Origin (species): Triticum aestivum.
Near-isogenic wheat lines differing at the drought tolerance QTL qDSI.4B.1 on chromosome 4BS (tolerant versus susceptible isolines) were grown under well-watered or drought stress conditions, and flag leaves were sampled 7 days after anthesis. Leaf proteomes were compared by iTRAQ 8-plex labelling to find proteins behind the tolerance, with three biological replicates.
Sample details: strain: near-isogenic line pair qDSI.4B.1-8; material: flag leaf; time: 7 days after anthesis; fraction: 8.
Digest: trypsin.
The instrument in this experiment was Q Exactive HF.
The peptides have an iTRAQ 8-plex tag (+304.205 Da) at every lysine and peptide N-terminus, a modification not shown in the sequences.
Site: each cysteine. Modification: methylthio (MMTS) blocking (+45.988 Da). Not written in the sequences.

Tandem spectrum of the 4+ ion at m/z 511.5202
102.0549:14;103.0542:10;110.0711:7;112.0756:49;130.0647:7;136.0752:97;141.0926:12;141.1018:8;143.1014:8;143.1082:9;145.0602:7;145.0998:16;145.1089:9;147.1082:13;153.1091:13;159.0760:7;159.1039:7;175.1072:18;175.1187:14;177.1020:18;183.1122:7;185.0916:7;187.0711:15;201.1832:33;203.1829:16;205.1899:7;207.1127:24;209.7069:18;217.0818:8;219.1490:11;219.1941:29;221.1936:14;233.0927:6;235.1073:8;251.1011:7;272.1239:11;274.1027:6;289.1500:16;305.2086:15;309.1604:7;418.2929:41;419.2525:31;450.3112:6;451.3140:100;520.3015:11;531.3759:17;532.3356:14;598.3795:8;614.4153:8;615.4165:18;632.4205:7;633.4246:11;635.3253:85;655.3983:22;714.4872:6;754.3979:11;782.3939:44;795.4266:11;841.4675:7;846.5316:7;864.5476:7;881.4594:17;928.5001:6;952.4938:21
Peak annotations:
| m/z | ion |
|---|---|
| 451.3140 | y1 |
| 598.3795 | y2 |
| 655.3983 | y3 |
| 841.4675 | y5 |
| 928.5001 | y6 |
| 419.2525 | b1 |
| 520.3015 | b2 |
| 635.3253 | b3 |
| 782.3939 | b4 |
| 881.4594 | b5 |
| 952.4938 | b6 |
| 754.3979 | a4 |
| 145.0602 | SG internal |
| 159.0760 | GE-CO internal |
| 187.0711 | GE internal |
| 207.1127 | AY-CO internal |
| 217.0818 | TD internal |
| 235.1073 | AY internal |
| 251.1011 | YS internal |
| 274.1027 | SGE internal |
| 102.0549 | immonium E |
| 136.0752 | immonium Y |
| 305.2086 | intact tag |
Sequence: NTDFVAYSGEGFK
Match confidence: secure, 99%
Modifications: only the fixed ones | Calculated mass: 2042.0570 Da | Cleavages seen: 11 of 12